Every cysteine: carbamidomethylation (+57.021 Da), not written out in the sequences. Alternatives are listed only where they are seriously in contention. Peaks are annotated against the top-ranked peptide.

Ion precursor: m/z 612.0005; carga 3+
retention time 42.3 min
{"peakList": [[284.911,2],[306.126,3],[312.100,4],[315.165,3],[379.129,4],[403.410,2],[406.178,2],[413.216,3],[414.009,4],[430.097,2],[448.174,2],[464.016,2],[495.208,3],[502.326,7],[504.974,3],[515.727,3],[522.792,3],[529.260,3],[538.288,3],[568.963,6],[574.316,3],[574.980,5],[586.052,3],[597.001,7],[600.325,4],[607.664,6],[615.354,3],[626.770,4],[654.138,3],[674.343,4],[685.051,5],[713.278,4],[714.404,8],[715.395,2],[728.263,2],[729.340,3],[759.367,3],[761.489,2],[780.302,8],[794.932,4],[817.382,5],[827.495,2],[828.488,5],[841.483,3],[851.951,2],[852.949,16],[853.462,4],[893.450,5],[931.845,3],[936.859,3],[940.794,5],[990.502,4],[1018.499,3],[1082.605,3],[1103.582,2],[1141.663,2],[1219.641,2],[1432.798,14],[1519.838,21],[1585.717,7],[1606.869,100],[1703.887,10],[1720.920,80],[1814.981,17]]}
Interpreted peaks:
  315.165 b3
  502.326 y4
  600.325 y5-NH3
  714.404 y6
  794.932 y15-H2O++
  827.495 y7
  851.951 y16-H2O++
  990.502 b10-NH3
  1103.582 b11-NH3
  1141.663 y10
  1432.798 y13
  1519.838 y14
  1606.869 y15
  1703.887 y16-NH3
  1720.920 y16
Sequences that fit: {"INSSGFSSVKIPDLIEK": "secure"}
Mass error: -4.7 ppm
Matched intensity: 56%
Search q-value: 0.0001
Neutral mass: 1832.980 Da
Order not shown by the fragments: G5-S7, S8-K10, P12-D13, L14-K17

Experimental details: Organism(s): Flavobacterium johnsoniae. Digestion: trypsin. The instrument was timsTOF Pro.